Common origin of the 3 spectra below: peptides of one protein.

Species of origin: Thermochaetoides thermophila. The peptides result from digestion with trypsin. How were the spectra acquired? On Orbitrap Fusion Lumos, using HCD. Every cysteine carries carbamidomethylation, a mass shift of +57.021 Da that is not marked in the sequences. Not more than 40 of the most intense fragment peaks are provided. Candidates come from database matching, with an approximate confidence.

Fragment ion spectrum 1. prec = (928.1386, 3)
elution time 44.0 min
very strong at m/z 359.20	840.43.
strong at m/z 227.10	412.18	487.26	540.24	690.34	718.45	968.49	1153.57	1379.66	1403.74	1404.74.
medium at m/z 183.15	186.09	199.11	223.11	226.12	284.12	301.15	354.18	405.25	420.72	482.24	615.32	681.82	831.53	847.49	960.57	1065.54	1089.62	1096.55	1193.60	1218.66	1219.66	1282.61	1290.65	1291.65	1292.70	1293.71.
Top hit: LPPPLTVLEEEGQPEGQQPQQQPSR (99%)
Ion assignments: y7 at 840.43; y3 at 359.20; y12 at 1379.66; b13 isotope at 1404.74; b13 at 1403.74; y12 2+ at 690.34; y10 at 1153.57; internal PEGQQ at 540.24; y8 at 968.49; internal PE at 227.10; y4 at 487.26; b7 at 718.45; internal EGQP at 412.18; b9 at 960.57; b10 at 1089.62; y7 2+ at 420.72; b8 at 831.53; y5 at 615.32; internal GQ at 186.09; internal PE-CO at 199.11; internal QP at 226.12; internal QQPQ at 482.24; b11 isotope at 1219.66; y12-NH3 2+ at 681.82; y9 at 1096.55; b11 at 1218.66; b4 at 405.25; internal QQP at 354.18; internal PEG at 284.12; a2 at 183.15; y11 at 1282.61

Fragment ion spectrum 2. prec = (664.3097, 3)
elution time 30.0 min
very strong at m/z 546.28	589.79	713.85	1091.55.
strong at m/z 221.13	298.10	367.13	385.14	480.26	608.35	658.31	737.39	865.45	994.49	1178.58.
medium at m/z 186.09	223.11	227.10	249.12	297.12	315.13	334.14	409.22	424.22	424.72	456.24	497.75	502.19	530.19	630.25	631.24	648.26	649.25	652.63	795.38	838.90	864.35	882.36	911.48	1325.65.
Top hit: QGESYTFSPEQEKAYAR (99%)
Ion assignments: y9 2+ at 546.28; y9 at 1091.55; y10 2+ at 589.79; y12 2+ at 713.85; precursor-H2O 3+ at 658.31; y10 at 1178.58; y7 at 865.45; y4 at 480.26; y5 at 608.35; y6 at 737.39; b3-NH3 at 298.10; y8 at 994.49; b4-NH3 at 385.14; internal TF-CO at 221.13; b8-H2O at 882.36; y3 at 409.22; b3 at 315.13; y13 2+ at 795.38; y14 2+ at 838.90; y11 at 1325.65; internal PE at 227.10; b6-H2O at 648.26; b2 at 186.09; y7-NH3 2+ at 424.72; internal TF at 249.12; y7-H2O 2+ at 424.22; y8 2+ at 497.75; b6-NH3 at 649.25; b3-H2O at 297.12

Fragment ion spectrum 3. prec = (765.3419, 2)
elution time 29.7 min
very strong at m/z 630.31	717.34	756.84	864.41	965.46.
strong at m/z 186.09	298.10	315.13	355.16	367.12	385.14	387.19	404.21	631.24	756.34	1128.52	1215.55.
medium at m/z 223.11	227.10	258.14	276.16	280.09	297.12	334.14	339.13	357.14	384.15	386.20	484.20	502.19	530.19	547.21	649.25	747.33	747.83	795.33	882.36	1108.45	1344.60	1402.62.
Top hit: QGESYTFSPEQEK (99%)
Ion assignments: y5 at 630.31; y6 at 717.34; y8 at 965.46; precursor-H2O 2+ isotope at 756.84; y7 at 864.41; precursor-H2O 2+ at 756.34; b3-NH3 at 298.10; y9 at 1128.52; y10 at 1215.55; b4-NH3 at 385.14; b3 at 315.13; internal PEQ at 355.16; b2 at 186.09; y3 at 404.21; y3-NH3 at 387.19; internal PEQE at 484.20; b3-H2O at 297.12; y3-H2O at 386.20; b4-H2O at 384.15; b6-NH3 at 649.25; y2-H2O at 258.14; y2 at 276.16; b8-H2O at 882.36; internal PE at 227.10; y11 at 1344.60; b7-H2O at 795.33; b10-H2O at 1108.45; b5-H2O at 547.21

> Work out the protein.
Uncharacterized protein (CTHT_0040850, G0SA34, Chaetomium thermophilum).

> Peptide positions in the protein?
LPPPLTVLEEEGQPEGQQPQQQPSR (242-266), QGESYTFSPEQEK (380-392), QGESYTFSPEQEKAYAR (380-396).

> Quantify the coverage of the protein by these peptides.
Of the 424 residues in the protein, the peptides cover 42, or 10%.